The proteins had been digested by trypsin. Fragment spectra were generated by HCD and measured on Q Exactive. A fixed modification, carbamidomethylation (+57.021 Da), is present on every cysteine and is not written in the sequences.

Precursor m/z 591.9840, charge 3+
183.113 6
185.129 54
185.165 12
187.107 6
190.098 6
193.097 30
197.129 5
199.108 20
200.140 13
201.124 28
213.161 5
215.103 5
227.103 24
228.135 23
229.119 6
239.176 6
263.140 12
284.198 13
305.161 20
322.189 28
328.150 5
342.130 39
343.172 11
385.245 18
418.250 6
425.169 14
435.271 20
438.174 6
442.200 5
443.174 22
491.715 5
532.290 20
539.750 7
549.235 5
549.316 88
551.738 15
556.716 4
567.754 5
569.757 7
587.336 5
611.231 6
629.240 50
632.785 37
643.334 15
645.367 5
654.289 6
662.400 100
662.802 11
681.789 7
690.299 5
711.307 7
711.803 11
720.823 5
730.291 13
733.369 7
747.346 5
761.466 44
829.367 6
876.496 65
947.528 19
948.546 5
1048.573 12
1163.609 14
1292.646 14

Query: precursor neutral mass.
1772.930 Da, the result of (m/z minus 1.00728) times 3.

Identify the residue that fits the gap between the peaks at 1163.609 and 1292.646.
Here the gap is 129.037, a match for glutamate (E) with its residue mass of 129.043.

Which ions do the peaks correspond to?
322.19	y(2)+
435.27	y(3)+
549.32	y(4)+
662.40	y(5)+
761.47	y(6)+
876.50	y(7)+
947.53	y(8)+
1048.57	y(9)+
1163.61	y(10)+
1292.65	y(11)+
185.13	b(2)+
284.20	b(3)+
385.25	b(4)+
305.16	y(2)-NH3+
418.25	y(3)-NH3+
532.29	y(4)-NH3+
645.37	y(5)-NH3+
183.11	int VT-H2O
185.17	int LV-CO
187.11	int DV-CO
199.11	int TP
200.14	int LN-CO
201.12	int VT
213.16	int LV
215.10	int DV
227.10	int PE
228.14	int LN
328.15	int TPE
342.13	int PED
629.24	int PEDTAD

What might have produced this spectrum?
ALVTPEDTADVLNIFR
Confidence in the match: confident, 99%

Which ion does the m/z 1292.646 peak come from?
At m/z 1292.646 the ion is y(11)+, which denotes the last 11 residues (EDTADVLNIFR), charge 1+.

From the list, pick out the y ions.
y2, y3, y4, y5, y6, y7, y8, y9, y10 and y11.